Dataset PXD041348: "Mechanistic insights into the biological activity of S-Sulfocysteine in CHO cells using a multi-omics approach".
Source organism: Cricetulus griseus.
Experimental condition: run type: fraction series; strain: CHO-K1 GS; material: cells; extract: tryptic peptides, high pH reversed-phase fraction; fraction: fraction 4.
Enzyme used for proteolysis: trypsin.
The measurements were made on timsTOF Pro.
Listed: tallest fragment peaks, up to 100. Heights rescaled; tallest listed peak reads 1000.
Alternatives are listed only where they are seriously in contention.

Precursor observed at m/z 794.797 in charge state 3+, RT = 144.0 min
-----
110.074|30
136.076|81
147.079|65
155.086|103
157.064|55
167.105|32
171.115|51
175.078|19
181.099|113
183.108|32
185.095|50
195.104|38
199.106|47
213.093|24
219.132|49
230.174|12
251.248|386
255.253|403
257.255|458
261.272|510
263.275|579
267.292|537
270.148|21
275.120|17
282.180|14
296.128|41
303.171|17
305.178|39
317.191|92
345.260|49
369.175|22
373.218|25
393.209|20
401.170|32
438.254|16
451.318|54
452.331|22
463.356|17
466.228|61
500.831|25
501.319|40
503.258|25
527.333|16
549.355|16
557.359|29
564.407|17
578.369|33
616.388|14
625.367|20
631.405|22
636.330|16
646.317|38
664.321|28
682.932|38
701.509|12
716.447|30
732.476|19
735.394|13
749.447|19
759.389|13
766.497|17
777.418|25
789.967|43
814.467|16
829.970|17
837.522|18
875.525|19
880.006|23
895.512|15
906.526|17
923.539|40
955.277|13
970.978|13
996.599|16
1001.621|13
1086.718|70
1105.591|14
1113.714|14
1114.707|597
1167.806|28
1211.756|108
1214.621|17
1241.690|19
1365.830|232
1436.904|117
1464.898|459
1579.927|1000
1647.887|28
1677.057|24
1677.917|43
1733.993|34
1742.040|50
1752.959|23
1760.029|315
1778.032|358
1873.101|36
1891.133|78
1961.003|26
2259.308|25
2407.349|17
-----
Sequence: [TMTpro]-K[TMTpro]YTLPPGVDPTLVSSSL [0.99]
Mods: a TMTpro tag on the N-terminus and a TMTpro tag on K1
Calculated monoisotopic mass: 2381.3703 Da
Cleavages seen: 8 of 16
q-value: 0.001
Neutral mass: 2381.369 Da
Peptide ends: one end was not made by the enzyme
Explained peaks:
1579.927,b9
1114.707,b4
1464.898,b8
1778.032,b11
1760.029,b11-H2O
1365.830,b7
1436.904,a8
1211.756,b5
136.076,Imm-Y
1086.718,a4
466.228,internal PPGVD
219.132,y2
501.319,b3²⁺
1873.101,b12-H2O
369.175,internal PGVD
1001.621,b3